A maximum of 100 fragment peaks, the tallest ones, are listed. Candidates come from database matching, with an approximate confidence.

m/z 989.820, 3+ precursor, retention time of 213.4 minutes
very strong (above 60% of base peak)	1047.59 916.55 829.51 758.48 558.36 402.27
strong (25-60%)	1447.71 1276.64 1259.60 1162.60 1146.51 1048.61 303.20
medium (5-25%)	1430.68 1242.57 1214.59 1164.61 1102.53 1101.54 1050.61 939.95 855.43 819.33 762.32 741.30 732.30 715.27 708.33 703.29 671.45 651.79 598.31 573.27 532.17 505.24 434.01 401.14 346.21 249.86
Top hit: ASPGNLSQFEDILFGNNDMSASIGVVGVK isolated at M+1 (70%); or ASPGNLSQFEDILFGN(deam)NDMSASIGVVGVK (10%); or ASPGNLSQFEDILFGNN(deam)DMSASIGVVGVK (5%)
Source protein: DNA mismatch repair protein Msh2 (MSH2, P43246)
Protein positions: 123-151
What each peak is, assuming the first:
- 916.55: y10
- 1047.59: y11
- 829.51: y9
- 758.48: y8
- 558.36: y6
- 402.27: y4
- 1447.71: y15
- 1259.60: b12
- 1162.60: y12
- 1146.51: b11
- 303.20: y3
- 1276.64: y13
- 1430.68: y15-NH3
- 401.14: int. GNND
- 1242.57: b12-NH3
- 671.45: y7

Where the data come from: The origin of the sample is Homo sapiens. The sample: material: cultured cells; medium: RPMI 1640 with 10% fetal calf serum. The digest was prepared with trypsin. Method used for fragmentation: HCD.